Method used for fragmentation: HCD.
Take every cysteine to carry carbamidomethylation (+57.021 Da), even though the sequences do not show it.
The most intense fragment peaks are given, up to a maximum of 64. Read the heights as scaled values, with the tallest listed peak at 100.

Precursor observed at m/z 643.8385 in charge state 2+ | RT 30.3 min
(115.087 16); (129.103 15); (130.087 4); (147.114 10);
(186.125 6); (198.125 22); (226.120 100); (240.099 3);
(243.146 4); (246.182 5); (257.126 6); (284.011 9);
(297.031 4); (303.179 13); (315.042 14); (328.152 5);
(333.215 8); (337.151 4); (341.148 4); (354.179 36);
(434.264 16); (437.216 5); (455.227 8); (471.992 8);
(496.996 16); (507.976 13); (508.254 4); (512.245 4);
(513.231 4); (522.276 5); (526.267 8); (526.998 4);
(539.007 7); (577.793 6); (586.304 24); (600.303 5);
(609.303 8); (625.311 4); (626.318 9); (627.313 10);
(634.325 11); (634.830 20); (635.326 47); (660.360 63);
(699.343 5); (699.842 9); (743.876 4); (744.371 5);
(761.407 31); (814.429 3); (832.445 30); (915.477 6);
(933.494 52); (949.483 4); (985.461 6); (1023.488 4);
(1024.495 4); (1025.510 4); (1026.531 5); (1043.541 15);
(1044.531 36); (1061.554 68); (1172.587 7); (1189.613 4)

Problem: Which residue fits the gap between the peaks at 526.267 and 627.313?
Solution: The residue mass of threonine (T) is 101.048, which matches the gap of 101.046.

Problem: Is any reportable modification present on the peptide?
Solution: No modification to report.

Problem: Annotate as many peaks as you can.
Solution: 129.103 (y1-H2O) | 130.087 (y1-NH3) | 147.114 (y1) | 198.125 (a2) | 226.120 (b2) | 246.182 (y2) | 257.126 (int QQ) | 328.152 (int TPE) | 333.215 (y3) | 337.151 (b3-NH3) | 354.179 (b3) | 434.264 (y4) | 437.216 (b4-H2O) | 455.227 (b4) | 508.254 (b5-H2O) | 522.276 (y10-H2O++) | 526.267 (b5) | 586.304 (y11-H2O++) | 609.303 (b6-H2O) | 627.313 (b6) | 634.830 (parent-H2O++) | 635.326 (parent-NH3++) | 660.360 (y6) | 761.407 (y7) | 814.429 (y8-H2O) | 832.445 (y8) | 915.477 (y9-H2O) | 933.494 (y9) | 1023.488 (b10-H2O) | 1024.495 (b10-H2O isotope) | 1043.541 (y10-H2O) | 1044.531 (y10-NH3) | 1061.554 (y10) | 1172.587 (y11-NH3) | 1189.613 (y11)

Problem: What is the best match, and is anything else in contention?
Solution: PQQTATPETSVK [confident, 99%]